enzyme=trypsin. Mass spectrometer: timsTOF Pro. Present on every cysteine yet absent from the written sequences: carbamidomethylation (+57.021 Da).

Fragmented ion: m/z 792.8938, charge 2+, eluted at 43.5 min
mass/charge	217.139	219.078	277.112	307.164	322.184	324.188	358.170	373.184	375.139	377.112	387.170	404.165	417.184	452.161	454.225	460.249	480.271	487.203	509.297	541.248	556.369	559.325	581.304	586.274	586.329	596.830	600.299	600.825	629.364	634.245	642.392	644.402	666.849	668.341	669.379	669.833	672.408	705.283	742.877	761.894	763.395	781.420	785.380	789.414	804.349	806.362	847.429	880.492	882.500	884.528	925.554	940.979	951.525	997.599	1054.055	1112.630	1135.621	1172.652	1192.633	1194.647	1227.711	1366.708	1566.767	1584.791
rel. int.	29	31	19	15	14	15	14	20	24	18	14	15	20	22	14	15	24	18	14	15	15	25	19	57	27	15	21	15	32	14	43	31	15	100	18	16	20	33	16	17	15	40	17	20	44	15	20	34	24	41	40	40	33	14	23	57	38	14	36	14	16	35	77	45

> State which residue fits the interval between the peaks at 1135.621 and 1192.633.
The residue mass of glycine (G) is 57.021, which matches the gap of 57.012.

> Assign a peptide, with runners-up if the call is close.
AM(+15.99)SSGPSAVLSTWFK 99%

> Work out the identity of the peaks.
y4	581.304
y5 +S	668.341
y6 +L	781.420
y7 +V	880.492
y8 +A	951.525
y10 +PS	1135.621
y11 +G	1192.633
y11^2	596.830
y13 +SS	1366.708
b2 +AM(+15.99)	219.078
b7	634.245
b8 +A	705.283
b9 +V	804.349
y6-H2O	763.395
b4-H2O	375.139